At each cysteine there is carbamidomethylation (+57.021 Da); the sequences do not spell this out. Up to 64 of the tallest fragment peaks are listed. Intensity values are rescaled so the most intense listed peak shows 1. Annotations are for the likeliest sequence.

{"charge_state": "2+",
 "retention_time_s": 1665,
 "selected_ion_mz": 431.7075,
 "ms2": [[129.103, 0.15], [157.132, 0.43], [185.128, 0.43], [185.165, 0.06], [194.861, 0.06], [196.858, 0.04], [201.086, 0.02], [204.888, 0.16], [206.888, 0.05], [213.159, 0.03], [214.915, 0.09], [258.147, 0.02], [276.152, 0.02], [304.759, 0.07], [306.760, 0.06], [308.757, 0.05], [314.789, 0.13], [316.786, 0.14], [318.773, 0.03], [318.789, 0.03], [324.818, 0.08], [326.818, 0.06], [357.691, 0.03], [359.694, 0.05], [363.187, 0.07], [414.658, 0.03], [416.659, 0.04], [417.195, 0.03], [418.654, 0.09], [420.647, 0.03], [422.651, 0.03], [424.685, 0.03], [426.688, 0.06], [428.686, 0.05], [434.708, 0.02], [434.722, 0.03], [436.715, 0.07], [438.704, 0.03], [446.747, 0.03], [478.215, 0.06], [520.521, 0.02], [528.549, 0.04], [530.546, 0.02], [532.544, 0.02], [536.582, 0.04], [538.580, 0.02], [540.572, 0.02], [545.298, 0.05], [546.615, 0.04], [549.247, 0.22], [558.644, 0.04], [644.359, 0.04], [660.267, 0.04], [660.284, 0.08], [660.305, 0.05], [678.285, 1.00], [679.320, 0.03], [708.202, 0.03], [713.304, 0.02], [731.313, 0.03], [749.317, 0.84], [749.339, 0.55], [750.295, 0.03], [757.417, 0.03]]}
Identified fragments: 129.103 [y(1)-H2O], 157.132 [a(2)], 185.128 [b(2)], 201.086 [int. AE], 258.147 [y(2)-H2O], 276.152 [y(2)], 363.187 [y(3)], 478.215 [y(4)], 549.247 [y(5)], 660.284 [y(6)-H2O], 678.285 [y(6)], 731.313 [y(7)-H2O], 749.339 [y(7)]
Candidate: LAEADSEK, high
PTMs: none; Elemental formula: C35H59N9O16; Intensity explained: 49%; Bond coverage: 6 of 7; Observed mass: 861.400 Da

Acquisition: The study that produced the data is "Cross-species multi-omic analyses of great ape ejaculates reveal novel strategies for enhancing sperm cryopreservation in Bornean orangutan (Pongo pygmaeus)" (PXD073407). Organisms in this study: Pan troglodytes and Pongo pygmaeus. Sample details: material: sperm cells. The protein sample was treated with trypsin for digestion. Acquisition instrument: Orbitrap Fusion.